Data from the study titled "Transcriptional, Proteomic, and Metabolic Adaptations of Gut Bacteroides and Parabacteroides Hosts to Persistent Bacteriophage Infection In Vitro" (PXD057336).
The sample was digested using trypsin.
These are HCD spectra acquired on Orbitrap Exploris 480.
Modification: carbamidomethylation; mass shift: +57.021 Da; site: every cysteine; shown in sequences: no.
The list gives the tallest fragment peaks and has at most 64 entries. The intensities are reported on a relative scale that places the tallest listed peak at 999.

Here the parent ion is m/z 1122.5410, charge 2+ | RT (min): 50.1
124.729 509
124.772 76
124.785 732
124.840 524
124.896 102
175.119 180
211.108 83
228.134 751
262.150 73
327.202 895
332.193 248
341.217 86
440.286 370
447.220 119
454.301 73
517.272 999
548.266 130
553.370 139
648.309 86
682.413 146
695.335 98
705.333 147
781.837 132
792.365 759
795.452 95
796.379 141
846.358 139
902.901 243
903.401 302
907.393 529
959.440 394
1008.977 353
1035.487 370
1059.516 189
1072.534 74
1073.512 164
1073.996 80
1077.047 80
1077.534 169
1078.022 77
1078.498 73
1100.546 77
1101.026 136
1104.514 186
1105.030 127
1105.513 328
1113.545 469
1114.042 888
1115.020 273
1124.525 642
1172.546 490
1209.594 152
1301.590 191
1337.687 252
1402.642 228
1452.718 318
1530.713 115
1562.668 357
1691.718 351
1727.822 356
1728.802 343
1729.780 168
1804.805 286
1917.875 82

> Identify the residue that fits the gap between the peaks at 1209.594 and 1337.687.
The residue matching the gap of 128.093 is lysine (K), residue mass 128.095.

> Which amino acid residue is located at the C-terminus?
Arginine (R)

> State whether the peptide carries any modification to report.
The answer is no.

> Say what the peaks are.
mz,ion
517.272,y5
327.202,b3
792.365,y8
228.134,b2
907.393,y9
1172.546,y11
959.440,y17++
440.286,b4
1035.487,y10
1562.668,y14
1727.822,b15
1008.977,y18++
1691.718,y15
1452.718,b12
903.401,y16++ isotope
1804.805,y16
1337.687,b11
902.901,y16++
1402.642,y13
1301.590,y12
175.119,y1
1209.594,b10
705.333,y7
682.413,b6
553.370,b5
846.358,y15++
781.837,y14++
648.309,y6
341.217,internal QVI
211.108,b2-NH3
1917.875,y17
1072.534,b9
454.301,internal QVIL
262.150,y2

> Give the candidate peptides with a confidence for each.
  VQVILECTEHKDSGMPGTSR (0.99)